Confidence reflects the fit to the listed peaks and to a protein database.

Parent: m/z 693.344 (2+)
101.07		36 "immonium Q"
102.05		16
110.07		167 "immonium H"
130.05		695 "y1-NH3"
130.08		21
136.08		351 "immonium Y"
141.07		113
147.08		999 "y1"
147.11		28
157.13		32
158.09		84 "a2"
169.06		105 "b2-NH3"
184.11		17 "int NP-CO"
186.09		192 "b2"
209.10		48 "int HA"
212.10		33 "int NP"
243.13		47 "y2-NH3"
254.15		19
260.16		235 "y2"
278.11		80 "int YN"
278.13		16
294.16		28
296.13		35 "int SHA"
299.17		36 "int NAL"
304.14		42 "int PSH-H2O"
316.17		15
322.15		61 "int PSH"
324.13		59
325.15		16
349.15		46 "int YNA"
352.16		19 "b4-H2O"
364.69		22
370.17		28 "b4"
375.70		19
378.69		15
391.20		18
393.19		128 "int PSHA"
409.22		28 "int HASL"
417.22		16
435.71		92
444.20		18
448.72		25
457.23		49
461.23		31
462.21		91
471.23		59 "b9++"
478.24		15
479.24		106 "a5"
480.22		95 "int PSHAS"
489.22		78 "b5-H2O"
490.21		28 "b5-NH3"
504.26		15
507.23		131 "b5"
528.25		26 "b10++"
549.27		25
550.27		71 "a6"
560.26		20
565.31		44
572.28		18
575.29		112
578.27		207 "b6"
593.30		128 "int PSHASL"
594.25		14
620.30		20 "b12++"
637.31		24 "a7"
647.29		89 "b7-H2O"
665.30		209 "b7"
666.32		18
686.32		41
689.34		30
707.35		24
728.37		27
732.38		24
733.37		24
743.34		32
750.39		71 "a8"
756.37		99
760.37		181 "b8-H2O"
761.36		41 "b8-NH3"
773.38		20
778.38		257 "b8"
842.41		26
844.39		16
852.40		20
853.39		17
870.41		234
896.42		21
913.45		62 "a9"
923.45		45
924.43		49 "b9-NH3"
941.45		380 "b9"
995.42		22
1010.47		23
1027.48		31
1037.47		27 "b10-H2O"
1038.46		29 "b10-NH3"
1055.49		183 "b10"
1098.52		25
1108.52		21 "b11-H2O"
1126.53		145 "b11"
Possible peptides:
1) ANPSHASLYNALQ 0.99
Elemental formula: C60H92N18O20
Theoretical neutral mass: 1384.6735 Da
Bond coverage: 10 of 12
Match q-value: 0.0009
Neutral mass: 1384.673 Da
Cleavage: one end was not made by the enzyme

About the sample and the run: Derived from Haloferax volcanii. Nickel-chelating Sepharose affinity eluates dialyzed, trypsin digested, C18 desalted; nanoLC on 50 cm C18 column, Orbitrap Velos Pro, data-dependent CID or HCD MS/MS; Proteome Discoverer SEQUEST search. Experimental condition: material: cytoplasmic extract, nickel affinity eluate; extract: His6-tag co-affinity isolation, tryptic digest. For digestion, trypsin was used. Mass spectrometer: LTQ Orbitrap Velos. Fragmentation method: HCD.